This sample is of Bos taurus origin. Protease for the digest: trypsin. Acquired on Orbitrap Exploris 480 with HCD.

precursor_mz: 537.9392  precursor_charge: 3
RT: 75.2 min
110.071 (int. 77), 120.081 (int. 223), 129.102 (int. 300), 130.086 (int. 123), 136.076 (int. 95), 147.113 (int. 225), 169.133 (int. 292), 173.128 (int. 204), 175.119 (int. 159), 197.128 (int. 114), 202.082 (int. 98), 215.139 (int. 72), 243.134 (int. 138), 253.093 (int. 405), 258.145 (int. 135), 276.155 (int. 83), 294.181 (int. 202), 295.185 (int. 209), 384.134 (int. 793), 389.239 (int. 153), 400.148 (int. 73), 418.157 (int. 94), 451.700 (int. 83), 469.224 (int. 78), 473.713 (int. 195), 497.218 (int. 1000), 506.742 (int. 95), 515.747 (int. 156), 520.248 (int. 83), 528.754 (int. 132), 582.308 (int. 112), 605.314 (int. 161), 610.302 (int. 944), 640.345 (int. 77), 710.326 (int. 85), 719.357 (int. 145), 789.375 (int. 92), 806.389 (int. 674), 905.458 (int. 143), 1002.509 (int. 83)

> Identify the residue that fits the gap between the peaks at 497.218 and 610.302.
The two peaks differ by 113.084; this matches leucine or isoleucine (L/I), residue mass 113.084.

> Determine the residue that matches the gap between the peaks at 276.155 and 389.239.
The gap amounts to 113.084; the matching residue is leucine or isoleucine (L/I) at residue mass 113.084.

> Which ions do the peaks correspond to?
147.11 = y1, 276.16 = y2, 389.24 = y3, 605.31 = y5, 719.36 = y6, 806.39 = y7, 905.46 = y8, 1002.51 = y9, 253.09 = b2, 384.13 = b3, 497.22 = b4, 610.30 = b5, 129.10 = y1-H2O, 130.09 = y1-NH3, 258.15 = y2-H2O, 469.22 = a4, 582.31 = a5, 169.13 = PV-CO internal, 197.13 = PV internal, 202.08 = SN internal, 215.14 = EL-CO internal, 243.13 = EL internal, 418.16 = SNSE internal, 110.07 = imm(H)

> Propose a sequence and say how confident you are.
  DHMLIPVSNSELEK - 99%

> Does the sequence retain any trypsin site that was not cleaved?
No site was missed.

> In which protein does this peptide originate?
N(G),N(G)-dimethylarginine dimethylaminohydrolase 1 (DDAH1, P56965), residues 254 to 267.

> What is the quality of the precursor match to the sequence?
The theoretical value, m/z 537.9397, yields a relative error of -1.0 ppm.

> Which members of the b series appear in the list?
b2, b3, b4 and b5.